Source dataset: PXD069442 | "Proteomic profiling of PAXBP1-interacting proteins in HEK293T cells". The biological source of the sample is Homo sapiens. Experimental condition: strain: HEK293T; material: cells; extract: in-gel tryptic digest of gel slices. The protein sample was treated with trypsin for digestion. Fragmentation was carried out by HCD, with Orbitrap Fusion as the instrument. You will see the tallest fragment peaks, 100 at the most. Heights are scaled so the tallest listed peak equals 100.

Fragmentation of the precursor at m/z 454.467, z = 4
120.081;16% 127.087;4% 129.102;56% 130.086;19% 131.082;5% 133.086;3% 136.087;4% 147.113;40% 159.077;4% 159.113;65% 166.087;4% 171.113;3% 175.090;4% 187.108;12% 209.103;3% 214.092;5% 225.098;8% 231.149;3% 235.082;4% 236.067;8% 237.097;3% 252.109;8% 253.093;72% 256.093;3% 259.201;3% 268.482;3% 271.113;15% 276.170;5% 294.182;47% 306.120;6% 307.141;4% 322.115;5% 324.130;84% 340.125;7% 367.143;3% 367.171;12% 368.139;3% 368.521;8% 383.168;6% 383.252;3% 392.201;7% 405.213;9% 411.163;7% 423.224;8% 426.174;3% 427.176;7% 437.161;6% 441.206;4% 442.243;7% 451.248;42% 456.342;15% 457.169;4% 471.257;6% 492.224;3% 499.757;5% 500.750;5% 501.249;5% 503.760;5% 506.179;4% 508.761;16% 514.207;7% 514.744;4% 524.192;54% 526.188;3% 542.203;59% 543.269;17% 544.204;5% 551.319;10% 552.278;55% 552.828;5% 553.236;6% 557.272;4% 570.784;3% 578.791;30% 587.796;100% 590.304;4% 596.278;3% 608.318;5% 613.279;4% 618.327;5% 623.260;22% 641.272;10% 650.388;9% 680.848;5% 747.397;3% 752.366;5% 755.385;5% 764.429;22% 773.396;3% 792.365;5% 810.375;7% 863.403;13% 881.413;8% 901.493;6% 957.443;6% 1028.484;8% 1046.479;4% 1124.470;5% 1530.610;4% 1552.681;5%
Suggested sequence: DHAMSVASDHNVKEFK (0.99)
Elemental formula: C77H119N23O26S | Explained intensity: 79% | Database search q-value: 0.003 | Source protein: PAX3- and PAX7-binding protein 1 (PAXBP1, Q9Y5B6) | Organism: Homo sapiens | Measured neutral mass: 1813.839 Da | Peptide ends: one end was not made by the enzyme | Residues the ladder does not order: D1-H2
Ion assignments:
120.081  F immonium
129.102  y1-H2O
130.086  y1-NH3
131.082  int(AS-CO)
147.113  y1
159.077  int(AS)
159.113  int(SV-CO)
171.113  int(VA)
187.108  int(SV)
209.103  int(HA)
225.098  a2
235.082  b2-H2O
252.109  int(HN)
253.093  b2
276.170  y2-H2O
294.182  y2
306.120  b3-H2O
322.115  int(SDH-H2O)
324.130  b3
340.125  int(SDH)
368.521  y9+++
392.201  y10+++
405.213  y3-H2O
411.163  int(ASDH)
423.224  y3
427.176  int(HAMS)
437.161  b4-H2O
442.243  y7-H2O++
451.248  y7++
471.257  int(NVKE)
499.757  y8-H2O++
508.761  y8++
514.207  a5
524.192  b5-H2O
542.203  b5
543.269  y9-H2O++
551.319  y4
552.278  y9++
578.791  y10-H2O++
587.796  y10++
613.279  a6
623.260  b6-H2O
641.272  b6
650.388  y5
680.848  y12++
747.397  y6-NH3
764.429  y6
901.493  y7